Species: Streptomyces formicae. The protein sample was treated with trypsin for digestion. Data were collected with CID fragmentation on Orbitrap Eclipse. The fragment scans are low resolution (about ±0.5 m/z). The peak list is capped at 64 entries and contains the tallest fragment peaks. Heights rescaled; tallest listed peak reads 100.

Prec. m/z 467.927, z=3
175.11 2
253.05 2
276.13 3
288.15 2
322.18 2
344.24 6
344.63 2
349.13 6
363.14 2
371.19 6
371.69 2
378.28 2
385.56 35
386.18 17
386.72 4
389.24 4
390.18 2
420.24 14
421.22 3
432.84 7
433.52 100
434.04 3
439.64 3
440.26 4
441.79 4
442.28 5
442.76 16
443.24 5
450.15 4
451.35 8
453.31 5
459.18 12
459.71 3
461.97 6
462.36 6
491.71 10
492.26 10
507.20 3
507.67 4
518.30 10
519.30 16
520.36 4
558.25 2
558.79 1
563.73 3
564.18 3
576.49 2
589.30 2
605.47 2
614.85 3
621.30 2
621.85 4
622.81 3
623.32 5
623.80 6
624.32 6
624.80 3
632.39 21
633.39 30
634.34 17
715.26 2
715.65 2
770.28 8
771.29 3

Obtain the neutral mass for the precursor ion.
From (m/z − 1.00728) × 3 we get 1400.759 Da.

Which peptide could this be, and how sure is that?
[+304.2071]-DVLHDELTR (confidence 0.99)

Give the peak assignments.
y(2)+: 276.13
y(6)++: 386.18
y(3)+: 389.24
b(1)+: 420.24
b(1)+ isotope: 421.22
y(7)++: 442.28
y(8)++: 491.71
y(4)+: 518.30
b(2)+: 519.30
b(2)+ isotope: 520.36
b(3)+: 632.39
y(5)+: 633.39
y(5)+ isotope: 634.34
y(6)+: 770.28
y(6)+ isotope: 771.29

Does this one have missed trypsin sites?
None present.

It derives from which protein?
ABC-type probable sulfate transporter, ATPase component (KY5_6339c, A0A291QIK6), residues 179 to 187.

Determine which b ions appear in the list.
b1, b2 and b3.